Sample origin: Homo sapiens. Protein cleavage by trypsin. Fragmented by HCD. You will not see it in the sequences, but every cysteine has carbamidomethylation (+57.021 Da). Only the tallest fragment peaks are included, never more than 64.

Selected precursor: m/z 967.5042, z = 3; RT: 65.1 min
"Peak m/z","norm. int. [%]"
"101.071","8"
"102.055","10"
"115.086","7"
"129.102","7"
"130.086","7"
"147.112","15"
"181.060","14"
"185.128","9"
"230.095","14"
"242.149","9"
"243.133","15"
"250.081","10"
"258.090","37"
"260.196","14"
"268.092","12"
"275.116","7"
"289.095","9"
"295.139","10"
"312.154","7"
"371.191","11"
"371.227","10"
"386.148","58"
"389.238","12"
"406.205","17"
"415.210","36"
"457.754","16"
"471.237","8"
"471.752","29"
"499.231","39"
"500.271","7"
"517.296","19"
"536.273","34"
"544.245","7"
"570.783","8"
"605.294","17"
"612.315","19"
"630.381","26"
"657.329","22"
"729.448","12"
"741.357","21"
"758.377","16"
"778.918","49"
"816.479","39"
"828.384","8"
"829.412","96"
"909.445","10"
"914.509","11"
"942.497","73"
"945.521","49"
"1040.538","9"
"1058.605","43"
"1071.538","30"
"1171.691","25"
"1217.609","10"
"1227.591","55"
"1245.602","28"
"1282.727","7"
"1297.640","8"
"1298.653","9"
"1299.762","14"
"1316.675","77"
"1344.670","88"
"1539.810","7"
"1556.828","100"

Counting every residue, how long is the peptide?
Residues: 26.

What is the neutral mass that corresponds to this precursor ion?
2899.491 Da, obtained as 3 × (m/z − 1.00728).

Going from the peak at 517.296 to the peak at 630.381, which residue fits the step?
The gap is 113.085, which matches leucine or isoleucine (L/I), residue mass 113.084.

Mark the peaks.
101.07 is Q immonium, 102.06 is E immonium, 129.10 is y1-H2O+, 130.09 is y1-NH3+, 147.11 is y1+, 185.13 is internal AI, 230.10 is internal PC-CO, 242.15 is internal QL, 243.13 is internal EI, 258.09 is internal PC, 260.20 is y2+, 289.10 is internal CQ, 371.19 is internal LQE, 371.23 is y3-H2O+, 386.15 is internal PCQ, 389.24 is y3+, 406.21 is b8-H2O++, 471.75 is b9++, 499.23 is internal PCQL, 500.27 is y4-NH3+, 517.30 is y4+, 536.27 is b10++, 544.25 is b5+, 570.78 is b11-H2O++, 612.32 is internal PCQLL, 630.38 is y5+, 657.33 is b6+, 729.45 is y6+, 741.36 is b7-NH3+, 758.38 is b7+, 778.92 is y13++, 816.48 is y7+, 829.41 is b8+, 942.50 is b9+, 945.52 is y8+, 1058.61 is y9+, 1071.54 is b10+, 1171.69 is y10+, 1217.61 is a12+, 1227.59 is b12-H2O+, 1245.60 is b12+, 1282.73 is y11-NH3+, 1316.68 is a13+, 1344.67 is b13+, 1539.81 is y13-NH3+, 1556.83 is y13+

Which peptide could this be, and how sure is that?
SGNREITAIESSVPCQLLESVLQELK (confident)

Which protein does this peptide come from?
Nuclear pore complex protein Nup155 (NUP155, O75694), residues 690 to 715.

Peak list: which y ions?
y1, y2, y3, y4, y5, y6, y7, y8, y9, y10 and y13.

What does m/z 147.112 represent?
That's y1+ at m/z 147.112, in other words the last residue (K), charge 1+.